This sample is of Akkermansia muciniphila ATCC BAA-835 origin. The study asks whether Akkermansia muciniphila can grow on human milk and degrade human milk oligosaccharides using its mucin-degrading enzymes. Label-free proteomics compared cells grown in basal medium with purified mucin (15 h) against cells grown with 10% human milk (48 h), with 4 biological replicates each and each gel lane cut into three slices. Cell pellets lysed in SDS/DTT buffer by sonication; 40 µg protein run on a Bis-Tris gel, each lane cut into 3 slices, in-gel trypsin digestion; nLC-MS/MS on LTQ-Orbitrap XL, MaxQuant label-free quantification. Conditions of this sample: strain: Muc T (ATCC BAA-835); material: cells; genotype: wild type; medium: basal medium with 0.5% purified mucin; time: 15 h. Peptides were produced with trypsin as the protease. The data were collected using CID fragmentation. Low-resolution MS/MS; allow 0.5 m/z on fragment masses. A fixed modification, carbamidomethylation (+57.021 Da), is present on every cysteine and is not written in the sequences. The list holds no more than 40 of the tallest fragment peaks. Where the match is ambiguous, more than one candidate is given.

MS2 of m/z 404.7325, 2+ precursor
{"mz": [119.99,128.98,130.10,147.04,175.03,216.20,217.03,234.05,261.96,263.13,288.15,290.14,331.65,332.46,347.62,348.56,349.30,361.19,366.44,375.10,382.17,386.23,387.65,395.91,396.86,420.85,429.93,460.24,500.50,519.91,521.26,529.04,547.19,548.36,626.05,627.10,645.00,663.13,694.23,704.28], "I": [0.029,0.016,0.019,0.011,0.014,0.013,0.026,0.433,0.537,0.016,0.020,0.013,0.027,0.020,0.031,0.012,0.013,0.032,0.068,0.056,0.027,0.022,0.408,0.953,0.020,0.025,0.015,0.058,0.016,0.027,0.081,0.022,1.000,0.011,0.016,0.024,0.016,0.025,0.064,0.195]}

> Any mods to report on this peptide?
None.

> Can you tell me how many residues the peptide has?
It contains 7 residues.

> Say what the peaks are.
361.19 [y3] | 460.24 [y4] | 547.19 [y5] | 694.23 [y6] | 347.62 [y6^2] | 261.96 [b2] | 234.05 [a2] | 521.26 [a5] | 395.91 [parent-H2O^2] | 119.99 [immonium F] | 548.36 [y5 M+1]

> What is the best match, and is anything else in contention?
NFSVTLK
ID confidence: 99%

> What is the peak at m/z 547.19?
The ion y5 gives the peak at m/z 547.19; it corresponds to the last 5 residues (SVTLK), charge 1+.